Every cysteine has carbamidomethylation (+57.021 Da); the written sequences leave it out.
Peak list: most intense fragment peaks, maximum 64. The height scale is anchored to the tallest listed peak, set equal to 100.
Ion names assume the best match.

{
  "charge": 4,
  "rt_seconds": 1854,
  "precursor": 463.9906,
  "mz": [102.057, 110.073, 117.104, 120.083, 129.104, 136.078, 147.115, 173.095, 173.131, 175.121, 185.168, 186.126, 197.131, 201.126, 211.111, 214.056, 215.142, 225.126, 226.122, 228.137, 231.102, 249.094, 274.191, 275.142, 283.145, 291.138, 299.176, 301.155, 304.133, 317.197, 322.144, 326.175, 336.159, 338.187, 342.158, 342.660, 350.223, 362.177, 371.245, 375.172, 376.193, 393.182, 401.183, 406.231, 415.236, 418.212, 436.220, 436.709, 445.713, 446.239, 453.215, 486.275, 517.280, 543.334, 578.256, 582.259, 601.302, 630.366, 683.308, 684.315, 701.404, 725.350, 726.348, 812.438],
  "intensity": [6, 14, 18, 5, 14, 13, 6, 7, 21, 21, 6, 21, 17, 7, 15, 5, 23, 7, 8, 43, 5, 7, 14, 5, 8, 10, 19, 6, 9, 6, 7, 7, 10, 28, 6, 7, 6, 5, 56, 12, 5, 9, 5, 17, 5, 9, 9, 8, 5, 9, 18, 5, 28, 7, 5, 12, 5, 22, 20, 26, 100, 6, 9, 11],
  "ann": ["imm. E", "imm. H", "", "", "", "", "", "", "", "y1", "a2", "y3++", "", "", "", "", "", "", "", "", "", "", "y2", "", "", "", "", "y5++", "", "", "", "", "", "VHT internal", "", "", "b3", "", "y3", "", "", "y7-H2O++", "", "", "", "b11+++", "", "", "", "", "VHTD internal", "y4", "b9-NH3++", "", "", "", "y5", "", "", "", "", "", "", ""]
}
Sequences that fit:
* IVHTDEKINSDDDPVR | strong
Modified residues: none | Calculated mass: 1851.8963 Da | Error: +19.9 ppm | Matched intensity: 29% | Source protein: Phosphate acyltransferase (plsX, A0AAW9K0L1) | Stretches of unproven order: I1-H3, T4-D11

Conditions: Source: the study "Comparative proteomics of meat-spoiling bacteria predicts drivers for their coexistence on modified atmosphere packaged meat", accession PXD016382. The peptides come from proteins digested with trypsin. The peptide ions were fragmented by HCD; the mass spectrometer was Q Exactive HF-X.